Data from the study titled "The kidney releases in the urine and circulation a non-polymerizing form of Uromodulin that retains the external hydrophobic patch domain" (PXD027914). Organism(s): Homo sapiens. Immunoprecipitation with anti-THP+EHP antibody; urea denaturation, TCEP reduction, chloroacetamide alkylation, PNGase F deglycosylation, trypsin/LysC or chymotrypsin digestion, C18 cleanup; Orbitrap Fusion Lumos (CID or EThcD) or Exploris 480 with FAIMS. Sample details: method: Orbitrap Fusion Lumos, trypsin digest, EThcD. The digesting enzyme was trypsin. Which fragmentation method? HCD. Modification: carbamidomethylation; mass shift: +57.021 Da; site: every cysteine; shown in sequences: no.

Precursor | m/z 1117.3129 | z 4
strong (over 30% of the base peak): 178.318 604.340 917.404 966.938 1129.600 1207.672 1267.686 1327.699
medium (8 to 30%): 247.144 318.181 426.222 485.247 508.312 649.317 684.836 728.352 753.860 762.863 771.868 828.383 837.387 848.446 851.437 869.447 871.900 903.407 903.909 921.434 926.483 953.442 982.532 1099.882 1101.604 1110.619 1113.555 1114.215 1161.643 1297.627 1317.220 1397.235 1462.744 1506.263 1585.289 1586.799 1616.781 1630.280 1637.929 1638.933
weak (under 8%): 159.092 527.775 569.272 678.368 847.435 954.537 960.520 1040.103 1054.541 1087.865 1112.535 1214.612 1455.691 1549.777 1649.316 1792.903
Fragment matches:
* 247.144 = internal VF
* 318.181 = internal VFA
* 508.312 = y4+
* 527.775 = b9++
* 604.340 = y11++
* 649.317 = b11++
* 678.368 = b6+
* 684.836 = b12++
* 728.352 = b13++
* 762.863 = b14-H2O++
* 771.868 = b14++
* 828.383 = b15-H2O++
* 837.387 = b15++
* 917.404 = b16++
* 926.483 = b8+
* 966.938 = b17++
* 1040.103 = y19++
* 1054.541 = b9+
* 1110.619 = y10+
* 1161.643 = y21++
* 1207.672 = y11+
* 1267.686 = y23++
* 1297.627 = b11+
* 1317.220 = y24++
* 1397.235 = y25++
* 1455.691 = b13+
* 1462.744 = y26++
* 1506.263 = y27++
* 1549.777 = y28++
* 1630.280 = b29++
* 1637.929 = y15+
* 1638.933 = y15+ isotope
Ranking:
* VDHRGLTFQQN(+0.98)ASSMCVPDQDTAIRVFAIPPSFASIFLTK	70%
* VDHRGLTFQQ(+0.98)NASSMCVPDQDTAIRVFAIPPSFASIFLTK	20%
The doubt is over which residue is modified.